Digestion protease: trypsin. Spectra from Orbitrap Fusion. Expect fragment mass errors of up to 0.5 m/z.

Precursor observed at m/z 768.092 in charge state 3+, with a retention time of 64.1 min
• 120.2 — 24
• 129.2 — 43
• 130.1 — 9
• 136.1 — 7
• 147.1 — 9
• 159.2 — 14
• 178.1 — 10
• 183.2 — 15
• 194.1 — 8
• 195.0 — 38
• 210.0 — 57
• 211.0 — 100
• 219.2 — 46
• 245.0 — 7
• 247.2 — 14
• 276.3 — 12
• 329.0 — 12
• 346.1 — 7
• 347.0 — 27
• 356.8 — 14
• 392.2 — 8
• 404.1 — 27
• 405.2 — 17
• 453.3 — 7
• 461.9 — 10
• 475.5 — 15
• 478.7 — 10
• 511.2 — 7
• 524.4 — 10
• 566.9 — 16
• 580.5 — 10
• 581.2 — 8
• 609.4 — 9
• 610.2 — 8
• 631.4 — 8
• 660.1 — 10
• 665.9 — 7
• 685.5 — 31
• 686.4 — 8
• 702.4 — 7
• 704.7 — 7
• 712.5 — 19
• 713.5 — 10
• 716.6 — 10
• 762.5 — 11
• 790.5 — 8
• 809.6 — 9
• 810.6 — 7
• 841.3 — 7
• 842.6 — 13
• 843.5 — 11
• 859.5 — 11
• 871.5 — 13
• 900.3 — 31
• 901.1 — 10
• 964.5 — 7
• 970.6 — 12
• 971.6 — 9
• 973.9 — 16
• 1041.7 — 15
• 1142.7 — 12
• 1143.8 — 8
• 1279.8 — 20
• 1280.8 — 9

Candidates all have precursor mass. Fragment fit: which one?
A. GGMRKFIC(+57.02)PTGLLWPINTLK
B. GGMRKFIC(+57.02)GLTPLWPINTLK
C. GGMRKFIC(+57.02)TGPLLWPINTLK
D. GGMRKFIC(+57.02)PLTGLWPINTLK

It's D: GGMRKFIC(+57.02)PLTGLWPINTLK. Compare the matched b and y ions: 11 for A, 10 for B, 10 for C and 15 for D.

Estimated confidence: near certain, 99%
Matched peaks:
147.1,y1 +K
685.5,y6
871.5,y7 +W
1041.7,y9 +GL
1142.7,y10 +T
790.5,b7
524.4,b9++ +C(+57.02)P
581.2,b10++ +L
631.4,b11++ +T
660.1,b12++ +G
716.6,b13++ +L
809.6,b14++ +W
129.2,y1-H2O
475.5,y4 or b8++
120.2,imm F
159.2,imm W
686.4,y6 isotope
1143.8,y10 isotope